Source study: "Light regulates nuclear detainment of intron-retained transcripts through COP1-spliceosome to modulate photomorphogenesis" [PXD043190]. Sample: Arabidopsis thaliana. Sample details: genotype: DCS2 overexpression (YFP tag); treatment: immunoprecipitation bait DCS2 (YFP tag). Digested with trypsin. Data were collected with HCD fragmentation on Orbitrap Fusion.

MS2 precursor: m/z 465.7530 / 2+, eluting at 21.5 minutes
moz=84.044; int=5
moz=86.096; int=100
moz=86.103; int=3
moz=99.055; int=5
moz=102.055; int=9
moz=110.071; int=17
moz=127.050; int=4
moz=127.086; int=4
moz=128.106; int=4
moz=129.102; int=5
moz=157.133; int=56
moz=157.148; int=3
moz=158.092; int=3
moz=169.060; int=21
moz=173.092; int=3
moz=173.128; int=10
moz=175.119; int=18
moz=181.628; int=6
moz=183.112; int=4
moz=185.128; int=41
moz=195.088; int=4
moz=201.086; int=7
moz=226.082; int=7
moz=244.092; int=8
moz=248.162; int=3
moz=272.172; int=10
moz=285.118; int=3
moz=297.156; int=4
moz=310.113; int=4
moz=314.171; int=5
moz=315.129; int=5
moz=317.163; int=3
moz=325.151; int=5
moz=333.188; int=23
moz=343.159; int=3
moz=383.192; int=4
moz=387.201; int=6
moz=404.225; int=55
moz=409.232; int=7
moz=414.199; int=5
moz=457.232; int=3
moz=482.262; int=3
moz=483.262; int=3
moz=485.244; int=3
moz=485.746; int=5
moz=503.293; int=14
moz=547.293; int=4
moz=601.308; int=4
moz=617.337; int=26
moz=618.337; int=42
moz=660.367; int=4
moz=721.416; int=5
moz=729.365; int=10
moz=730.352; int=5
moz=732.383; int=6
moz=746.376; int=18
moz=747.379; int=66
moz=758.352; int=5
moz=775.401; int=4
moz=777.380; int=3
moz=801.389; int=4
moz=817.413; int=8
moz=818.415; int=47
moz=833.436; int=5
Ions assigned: 175.119 -> y(1)+; 333.188 -> y(3)+; 404.225 -> y(4)+; 503.293 -> y(5)+; 617.337 -> y(6)+; 746.376 -> y(7)+; 817.413 -> y(8)+; 185.128 -> b(2)+; 314.171 -> b(3)+; 158.092 -> y(1)-NH3+; 387.201 -> y(4)-NH3+; 157.133 -> a(2)+; 173.092 -> AE-CO internal; 201.086 -> AE internal; 226.082 -> EN-H2O internal; 244.092 -> EN internal; 315.129 -> AEN internal; 325.151 -> ENV-H2O internal; 343.159 -> ENV internal; 414.199 -> AENV internal; 84.044 -> imm(E-H2O); 86.096 -> imm(L/I); 102.055 -> imm(E)
Leading candidate: LAENVAGTR
Confidence: 99%
Mods: none
Elemental formula: C38H67N13O14
Monoisotopic mass: 929.4930 Da
Share of listed intensity explained: 55%
Backbone bonds with an ion: 7 of 8
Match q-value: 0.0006
Neutral mass: 929.491 Da